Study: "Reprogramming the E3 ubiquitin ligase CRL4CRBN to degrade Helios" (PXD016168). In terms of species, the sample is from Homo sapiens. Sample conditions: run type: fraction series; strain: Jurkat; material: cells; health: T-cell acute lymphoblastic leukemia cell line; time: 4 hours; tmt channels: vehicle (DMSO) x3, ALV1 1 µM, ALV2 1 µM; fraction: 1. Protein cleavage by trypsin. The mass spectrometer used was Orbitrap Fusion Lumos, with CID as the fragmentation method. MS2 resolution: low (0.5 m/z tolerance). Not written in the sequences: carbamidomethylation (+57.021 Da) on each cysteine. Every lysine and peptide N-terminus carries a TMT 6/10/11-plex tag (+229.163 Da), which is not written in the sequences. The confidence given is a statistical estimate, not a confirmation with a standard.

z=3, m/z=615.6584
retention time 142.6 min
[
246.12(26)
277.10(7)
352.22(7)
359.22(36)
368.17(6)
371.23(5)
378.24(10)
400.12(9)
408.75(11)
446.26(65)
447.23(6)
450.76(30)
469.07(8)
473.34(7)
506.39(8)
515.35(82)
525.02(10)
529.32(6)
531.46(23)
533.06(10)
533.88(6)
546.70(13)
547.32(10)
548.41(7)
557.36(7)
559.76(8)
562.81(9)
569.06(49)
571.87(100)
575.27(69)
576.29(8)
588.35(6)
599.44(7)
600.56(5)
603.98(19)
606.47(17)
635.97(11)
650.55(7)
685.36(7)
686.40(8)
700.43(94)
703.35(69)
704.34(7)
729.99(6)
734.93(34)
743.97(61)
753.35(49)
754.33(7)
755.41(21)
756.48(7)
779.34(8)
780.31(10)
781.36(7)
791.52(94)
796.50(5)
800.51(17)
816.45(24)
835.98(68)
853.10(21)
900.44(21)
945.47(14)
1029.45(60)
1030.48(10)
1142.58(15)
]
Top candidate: SSTTFFELQESIAR
Reliability: 99%
Alternatives: none close
Modified residues: only the fixed ones | Theoretical neutral mass: 1843.9519 Da | Matched intensity: 79% | Bond coverage: 9 of 13 | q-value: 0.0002 | Species: Homo sapiens | Precursor neutral mass: 1843.953 Da
Fragment ions:
y2+ 246.12
y6++ 352.22
y3+ 359.22
y7++ 408.75
y4+ 446.26
y4+ isotope 447.23
b6++ 450.76
y8++ 473.34
b7-H2O++ 506.39
b7++ 515.35
y9++ 546.70
y5-H2O+ 557.36
b8-H2O++ 562.81
b8++ 571.87
y5+ 575.27
y5+ isotope 576.29
b4-H2O+ 588.35
b9++ 635.97
y6-H2O+ 685.36
y6-NH3+ 686.40
b10++ 700.43
y6+ 703.35
y6+ isotope 704.34
b11-H2O++ 734.93
b11++ 743.97
b5+ 753.35
b5+ isotope 754.33
b12-H2O++ 791.52
b12++ 800.51
y7+ 816.45
b13++ 835.98
b6+ 900.44
y8+ 945.47
b7+ 1029.45
b7+ isotope 1030.48
b8+ 1142.58